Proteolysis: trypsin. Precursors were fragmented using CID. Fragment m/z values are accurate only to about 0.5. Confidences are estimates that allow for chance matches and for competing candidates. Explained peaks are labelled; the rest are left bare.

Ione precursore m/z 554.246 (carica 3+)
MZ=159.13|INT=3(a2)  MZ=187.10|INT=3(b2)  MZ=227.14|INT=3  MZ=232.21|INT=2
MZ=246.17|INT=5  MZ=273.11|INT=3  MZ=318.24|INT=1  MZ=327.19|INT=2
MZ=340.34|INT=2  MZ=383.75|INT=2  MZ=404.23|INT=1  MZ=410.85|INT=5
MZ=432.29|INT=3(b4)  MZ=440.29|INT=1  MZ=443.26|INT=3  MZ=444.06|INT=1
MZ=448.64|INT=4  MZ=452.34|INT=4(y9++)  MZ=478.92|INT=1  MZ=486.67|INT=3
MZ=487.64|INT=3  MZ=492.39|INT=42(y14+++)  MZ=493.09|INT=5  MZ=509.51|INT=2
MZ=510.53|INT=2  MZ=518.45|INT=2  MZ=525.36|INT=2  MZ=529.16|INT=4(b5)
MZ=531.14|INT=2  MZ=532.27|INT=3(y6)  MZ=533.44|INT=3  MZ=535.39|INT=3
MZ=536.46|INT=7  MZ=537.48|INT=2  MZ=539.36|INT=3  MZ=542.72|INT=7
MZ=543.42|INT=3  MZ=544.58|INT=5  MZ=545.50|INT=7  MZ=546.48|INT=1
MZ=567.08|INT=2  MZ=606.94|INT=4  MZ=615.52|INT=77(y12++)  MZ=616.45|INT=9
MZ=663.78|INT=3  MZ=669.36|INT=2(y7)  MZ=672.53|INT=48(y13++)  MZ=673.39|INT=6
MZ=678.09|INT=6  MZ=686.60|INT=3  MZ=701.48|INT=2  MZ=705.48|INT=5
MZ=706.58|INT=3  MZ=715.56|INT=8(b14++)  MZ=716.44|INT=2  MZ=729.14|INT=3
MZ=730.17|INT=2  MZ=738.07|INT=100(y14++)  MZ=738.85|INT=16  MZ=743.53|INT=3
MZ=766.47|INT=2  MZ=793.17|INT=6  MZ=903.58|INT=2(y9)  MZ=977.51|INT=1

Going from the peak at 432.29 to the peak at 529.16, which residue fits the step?
The distance between the peaks is 96.87, which fits the residue mass of proline (P), 97.05.

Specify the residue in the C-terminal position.
Arginine (R)

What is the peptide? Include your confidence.
- SVMNPNDHPHGGGEGR (confidence 99%)

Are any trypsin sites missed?
Zero missed sites.

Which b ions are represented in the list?
b2, b4, b5 and b14.

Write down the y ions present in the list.
y6, y7, y9, y12, y13 and y14.

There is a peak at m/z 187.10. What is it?
m/z 187.10 is assigned as b2, that is, the first 2 residues (SV), charge 1+.